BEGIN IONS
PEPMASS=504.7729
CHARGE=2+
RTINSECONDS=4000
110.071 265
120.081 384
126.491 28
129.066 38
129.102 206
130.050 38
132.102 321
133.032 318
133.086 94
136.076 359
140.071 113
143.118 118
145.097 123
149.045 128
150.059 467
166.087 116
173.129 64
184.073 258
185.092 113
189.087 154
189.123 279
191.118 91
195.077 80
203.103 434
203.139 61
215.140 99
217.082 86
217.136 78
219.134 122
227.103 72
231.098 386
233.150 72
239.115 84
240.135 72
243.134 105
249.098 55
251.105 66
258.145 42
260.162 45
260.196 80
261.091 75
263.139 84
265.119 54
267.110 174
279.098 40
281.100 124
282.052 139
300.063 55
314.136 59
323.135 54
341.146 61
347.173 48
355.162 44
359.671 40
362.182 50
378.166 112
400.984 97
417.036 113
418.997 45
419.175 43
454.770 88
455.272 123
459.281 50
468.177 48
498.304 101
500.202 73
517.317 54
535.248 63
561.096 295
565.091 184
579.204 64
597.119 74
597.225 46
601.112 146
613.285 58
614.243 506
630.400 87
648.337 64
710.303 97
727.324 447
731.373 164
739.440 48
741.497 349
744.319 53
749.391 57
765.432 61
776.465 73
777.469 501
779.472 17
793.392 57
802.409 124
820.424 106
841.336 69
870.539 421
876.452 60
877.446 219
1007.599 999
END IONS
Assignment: KENYLTAGL
Assignment confidence: strong
Alternatives: nothing close
Modifications: none
Monoisotopic mass: 1007.5288 Da
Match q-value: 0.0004
Observed mass: 1007.531 Da
Stretches of unproven order: K1-E2, N3-Y4
Fragment ions: 132.102 y(1); 136.076 Y immonium; 189.123 y(2); 240.135 b(2)-H2O; 258.145 b(2); 260.162 y(3); 355.162 b(3)-NH3; 535.248 b(4); 648.337 b(5); 731.373 b(6)-H2O; 749.391 b(6); 802.409 b(7)-H2O; 820.424 b(7); 877.446 b(8)

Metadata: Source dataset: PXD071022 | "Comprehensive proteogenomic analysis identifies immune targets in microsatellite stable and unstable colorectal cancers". Sample from Homo sapiens. Sample conditions: material: primary tumor tissue (large intestine); clinical group: colorectal adenocarcinoma; extract: HLA class I peptides (W6/32 immunoprecipitation). Prep note: protease digestion skipped. What were the spectra measured on? Orbitrap Ascend.